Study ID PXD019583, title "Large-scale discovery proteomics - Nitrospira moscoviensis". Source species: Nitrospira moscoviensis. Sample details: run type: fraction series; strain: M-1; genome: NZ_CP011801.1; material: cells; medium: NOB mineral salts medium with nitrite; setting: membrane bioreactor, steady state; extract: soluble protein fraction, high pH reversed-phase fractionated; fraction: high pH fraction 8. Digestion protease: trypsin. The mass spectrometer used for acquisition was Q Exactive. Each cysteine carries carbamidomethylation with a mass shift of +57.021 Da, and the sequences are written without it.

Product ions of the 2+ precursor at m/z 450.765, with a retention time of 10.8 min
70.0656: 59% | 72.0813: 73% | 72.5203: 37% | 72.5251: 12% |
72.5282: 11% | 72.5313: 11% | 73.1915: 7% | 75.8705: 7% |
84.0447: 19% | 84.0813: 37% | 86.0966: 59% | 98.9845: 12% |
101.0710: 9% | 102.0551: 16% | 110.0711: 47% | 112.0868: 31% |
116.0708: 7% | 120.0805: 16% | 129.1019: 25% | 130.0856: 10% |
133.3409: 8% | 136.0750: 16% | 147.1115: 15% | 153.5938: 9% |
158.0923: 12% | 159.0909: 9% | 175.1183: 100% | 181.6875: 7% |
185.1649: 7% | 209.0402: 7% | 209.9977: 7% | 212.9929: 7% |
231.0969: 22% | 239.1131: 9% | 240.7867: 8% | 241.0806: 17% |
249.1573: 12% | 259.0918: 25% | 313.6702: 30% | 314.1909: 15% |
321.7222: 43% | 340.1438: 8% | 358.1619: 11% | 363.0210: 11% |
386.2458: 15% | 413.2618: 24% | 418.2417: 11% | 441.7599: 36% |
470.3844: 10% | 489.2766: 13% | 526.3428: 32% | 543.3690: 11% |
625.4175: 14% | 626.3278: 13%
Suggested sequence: EEVLVRR, probability 0.90
PTMs: none
Chemical formula: C38H69N13O12
Theoretical neutral mass: 899.5189 Da
Matched intensity: 53%
Bond coverage: 4 of 6
Organism: Nitrospira moscoviensis
Neutral mass: 899.515 Da
Peak identities: y1 at 175.1183, y4 at 543.3690, y5(2+) at 321.7222, y6(2+) at 386.2458, b2 at 259.0918, b3 at 358.1619, y1-NH3 at 158.0923, y2-NH3 at 314.1909, y3-NH3 at 413.2618, y4-NH3 at 526.3428, y5-NH3 at 625.4175, b2-H2O at 241.0806, b3-H2O at 340.1438, a1 at 102.0551, a2 at 231.0969, precursor-H2O(2+) at 441.7599, immonium V at 72.0813, immonium E-H2O at 84.0447, immonium L/I at 86.0966, immonium R-NH3 at 112.0868